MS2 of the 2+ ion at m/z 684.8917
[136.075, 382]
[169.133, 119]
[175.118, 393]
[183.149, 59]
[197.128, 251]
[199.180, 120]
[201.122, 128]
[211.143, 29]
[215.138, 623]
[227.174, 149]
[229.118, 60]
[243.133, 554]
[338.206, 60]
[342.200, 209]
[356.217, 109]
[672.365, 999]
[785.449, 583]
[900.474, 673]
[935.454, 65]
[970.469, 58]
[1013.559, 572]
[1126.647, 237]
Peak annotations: 175.118: y1 +R | 672.365: y6 | 785.449: y7 +L | 900.474: y8 +N[+0.9840] | 1013.559: y9 +I | 1126.647: y10 +I | 243.133: b2 +EI | 356.217: b3 +I | 338.206: b3-18 | 215.138: a2 | 183.149: LP-28 internal | 199.180: II-28 internal | 201.122: TV internal | 211.143: LP internal | 227.174: II internal | 229.118: IN[+0.9840] internal | 342.200: IIN[+0.9840] internal
Candidate sequences:
* EIIIN[+0.9840]LPATVER	50%
* EIILN[+0.9840]LPATVER	50%
Measured neutral mass: 1367.769 Da

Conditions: Experimental condition: organism: Homo sapiens (ancient); material: dental calculus; extract: demineralized, SP3 protein extraction. The peptides come from proteins digested with trypsin. The data come from Q Exactive.